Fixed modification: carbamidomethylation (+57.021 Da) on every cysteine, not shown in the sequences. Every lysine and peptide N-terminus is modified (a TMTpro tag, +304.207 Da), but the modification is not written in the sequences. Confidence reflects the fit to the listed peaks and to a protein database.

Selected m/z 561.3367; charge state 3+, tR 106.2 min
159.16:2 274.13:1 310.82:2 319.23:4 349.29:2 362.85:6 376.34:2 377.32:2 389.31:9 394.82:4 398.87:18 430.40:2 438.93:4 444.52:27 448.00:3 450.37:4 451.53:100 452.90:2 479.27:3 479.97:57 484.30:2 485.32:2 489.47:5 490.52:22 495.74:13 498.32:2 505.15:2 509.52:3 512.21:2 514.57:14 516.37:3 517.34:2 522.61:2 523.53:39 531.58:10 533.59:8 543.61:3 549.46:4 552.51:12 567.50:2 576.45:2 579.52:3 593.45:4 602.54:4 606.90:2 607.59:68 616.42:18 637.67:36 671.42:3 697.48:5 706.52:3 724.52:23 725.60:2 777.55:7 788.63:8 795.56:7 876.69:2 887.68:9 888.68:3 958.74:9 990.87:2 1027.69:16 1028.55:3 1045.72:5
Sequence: ILPCVASWK
Posterior probability: 99%
Other possibilities: none
Elemental formula: C66[13C]14H130N14[15N]4O18S
Calculated monoisotopic mass: 1680.9882 Da
Explained intensity: 72%
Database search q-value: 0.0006
Taxon: Mus musculus
Residues the ladder does not order: I1-L2, P3-C4
Peak identities:
389.31 y4-H2O++
444.52 b5++
448.00 y5++
451.53 y1
479.97 b6++
514.57 b7-H2O++
523.53 b7++
531.58 b2
607.59 b8-H2O++
616.42 b8++
637.67 y2
706.52 y3-H2O
724.52 y3
725.60 y3 isotope
788.63 b4
795.56 y4
876.69 y5-H2O
887.68 b5
888.68 b5 isotope
958.74 b6
1027.69 b7-H2O
1028.55 b7-H2O isotope
1045.72 b7

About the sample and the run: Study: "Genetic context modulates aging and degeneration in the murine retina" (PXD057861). The sample derives from Mus musculus. Sample details: material: retina; mixed conditions: nine mouse strains at 4, 12 and 18 months, both sexes, plus pooled carrier channel. Proteins were digested with trypsin. The instrument was Orbitrap Eclipse, and the fragmentation method was CID. Low-resolution MS/MS; allow 0.5 m/z on fragment masses.